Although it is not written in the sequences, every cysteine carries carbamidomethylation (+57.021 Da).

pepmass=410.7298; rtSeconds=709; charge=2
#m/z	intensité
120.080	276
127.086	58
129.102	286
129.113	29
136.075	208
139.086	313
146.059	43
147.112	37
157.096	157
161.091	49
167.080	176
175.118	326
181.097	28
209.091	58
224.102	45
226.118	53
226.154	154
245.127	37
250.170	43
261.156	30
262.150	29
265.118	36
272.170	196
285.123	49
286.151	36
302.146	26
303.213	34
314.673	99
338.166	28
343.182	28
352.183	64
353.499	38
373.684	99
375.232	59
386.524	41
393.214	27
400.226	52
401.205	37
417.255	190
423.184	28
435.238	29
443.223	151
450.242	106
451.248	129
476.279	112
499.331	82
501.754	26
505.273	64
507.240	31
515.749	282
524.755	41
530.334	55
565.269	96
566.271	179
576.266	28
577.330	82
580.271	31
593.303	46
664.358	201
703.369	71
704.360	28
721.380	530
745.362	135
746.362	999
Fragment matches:
  129.102 a(2)
  129.113 immonium R
  139.086 b(2)-H2O
  157.096 b(2)
  175.118 y(1)
  226.118 b(3)-H2O
  262.150 y(2)
  375.232 y(3)
  476.279 y(4)
  577.330 y(5)
  664.358 y(6)
  703.369 y(7)-H2O
  721.380 y(7)
Hits:
1. VGSTTLSR - near certain
Formula: C33H61N11O13 | Error: +0.0 ppm | Bond coverage: 7 of 7 | Protein: Gamma tubulin complex component protein N-terminal domain-containing protein (gip-1, Q8ITY3) | Species: Caenorhabditis elegans | Precursor neutral mass: 819.445 Da

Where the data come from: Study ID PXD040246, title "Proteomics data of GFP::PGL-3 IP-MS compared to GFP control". Origin (species): Caenorhabditis elegans. enzyme=trypsin. These are HCD spectra acquired on Orbitrap Exploris 480.